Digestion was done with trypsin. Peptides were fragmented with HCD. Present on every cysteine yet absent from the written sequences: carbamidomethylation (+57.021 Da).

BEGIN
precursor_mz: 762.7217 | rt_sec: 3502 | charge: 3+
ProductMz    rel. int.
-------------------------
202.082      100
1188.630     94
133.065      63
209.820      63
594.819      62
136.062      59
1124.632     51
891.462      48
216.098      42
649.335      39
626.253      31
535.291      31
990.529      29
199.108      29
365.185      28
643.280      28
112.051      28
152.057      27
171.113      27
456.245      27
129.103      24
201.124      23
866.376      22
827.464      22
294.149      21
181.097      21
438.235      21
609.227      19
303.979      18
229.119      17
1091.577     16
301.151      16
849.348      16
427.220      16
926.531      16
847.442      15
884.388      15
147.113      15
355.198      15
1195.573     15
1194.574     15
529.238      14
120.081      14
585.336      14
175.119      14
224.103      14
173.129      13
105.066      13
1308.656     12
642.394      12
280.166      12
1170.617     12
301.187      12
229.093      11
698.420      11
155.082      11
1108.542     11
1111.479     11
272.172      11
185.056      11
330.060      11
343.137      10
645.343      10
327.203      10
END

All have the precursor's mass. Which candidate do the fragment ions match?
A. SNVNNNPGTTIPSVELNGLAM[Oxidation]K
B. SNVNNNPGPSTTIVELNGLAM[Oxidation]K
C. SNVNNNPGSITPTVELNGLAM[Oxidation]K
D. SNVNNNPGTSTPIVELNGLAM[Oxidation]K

Answer: C (SNVNNNPGSITPTVELNGLAM[Oxidation]K). Matches (b and y ions) = 11 for A, 11 for B, 17 for C and 11 for D.

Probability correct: 99%
Ions assigned: 129.103 y1-H2O | 147.113 y1 | 155.082 internal-PG | 171.113 internal-GL | 173.129 internal-SI-CO | 181.097 internal-TP-H2O | 185.056 b2-NH3 | 199.108 internal-TP | 201.124 internal-SI | 202.082 b2 | 229.093 internal-NN | 229.119 internal-VE | 294.149 y2 | 301.151 b3 | 301.187 y3-CH4SO | 343.137 internal-NNN | 355.198 internal-PGSI | 365.185 y3 | 427.220 internal-PTVE | 456.245 internal-VELN | 529.238 b5 | 535.291 y5 | 585.336 y6-CH4SO | 594.819 y11^2 | 626.253 b6-NH3 | 643.280 b6 | 645.343 y12^2 | 649.335 y6 | 698.420 y7-CH4SO | 827.464 y8-CH4SO | 866.376 b9-H2O | 884.388 b9 | 891.462 y8 | 926.531 y9-CH4SO | 990.529 y9 | 1091.577 y10 | 1124.632 y11-CH4SO | 1170.617 y11-H2O | 1188.630 y11 | 1195.573 b12